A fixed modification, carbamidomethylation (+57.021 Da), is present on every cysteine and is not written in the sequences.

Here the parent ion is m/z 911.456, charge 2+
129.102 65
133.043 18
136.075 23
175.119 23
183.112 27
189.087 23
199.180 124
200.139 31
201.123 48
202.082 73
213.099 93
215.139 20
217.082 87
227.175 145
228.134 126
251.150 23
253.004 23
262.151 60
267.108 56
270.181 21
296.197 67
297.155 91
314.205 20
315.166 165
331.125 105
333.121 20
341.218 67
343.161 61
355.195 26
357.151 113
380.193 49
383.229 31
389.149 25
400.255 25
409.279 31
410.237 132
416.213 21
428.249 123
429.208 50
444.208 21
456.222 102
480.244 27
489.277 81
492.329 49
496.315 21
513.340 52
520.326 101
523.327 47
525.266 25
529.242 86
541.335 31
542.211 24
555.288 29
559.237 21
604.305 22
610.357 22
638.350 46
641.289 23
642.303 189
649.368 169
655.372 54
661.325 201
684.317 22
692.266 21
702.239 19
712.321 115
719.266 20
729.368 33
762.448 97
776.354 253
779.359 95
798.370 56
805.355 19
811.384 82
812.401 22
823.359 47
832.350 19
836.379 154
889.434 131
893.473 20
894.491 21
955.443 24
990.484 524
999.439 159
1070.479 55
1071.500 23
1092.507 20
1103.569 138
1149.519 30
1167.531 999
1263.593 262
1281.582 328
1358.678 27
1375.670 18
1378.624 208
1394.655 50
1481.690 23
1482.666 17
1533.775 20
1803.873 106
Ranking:
  LLNSLNPAYGHWVGSHG - very strong, 99%
PTMs: none
Formula: C83H120N24O23
Theoretical neutral mass: 1820.8958 Da
Bonds covered: 13 of 16
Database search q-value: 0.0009
Taxon: Nematostella vectensis
Neutral mass: 1820.897 Da
Cleavage: one end was not made by the enzyme
Order not fixed by the main ion series: G14-S15, H16-G17
Peak identities: 136.08 = imm. Y, 183.11 = int(SL-H2O), 199.18 = a2+, 200.14 = int(LN-CO), 201.12 = int(SL), 202.08 = int(NS), 213.10 = y2+, 227.18 = b2+, 228.13 = int(LN), 297.16 = int(LNS-H2O), 315.17 = int(LNS), 341.22 = b3+, 357.15 = y4+, 400.26 = a4+, 410.24 = b4-H2O+, 428.25 = b4+, 429.21 = int(NSLN), 456.22 = y5+, 513.34 = a5+, 523.33 = b5-H2O+, 541.34 = b5+, 638.35 = b6-NH3+, 641.29 = y12++, 642.30 = y6+, 655.37 = b6+, 712.32 = int(PAYGHW), 779.36 = y7+, 798.37 = y15++, 836.38 = y8+, 999.44 = y9+, 1070.48 = y10+, 1149.52 = y11-H2O+, 1167.53 = y11+, 1281.58 = y12+, 1394.66 = y13+, 1481.69 = y14+

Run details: Source species: Nematostella vectensis. Enzyme used for proteolysis: trypsin. What were the spectra measured on? Q Exactive. Fragment peaks have been charge-reduced to 1+ wherever their charge could be determined.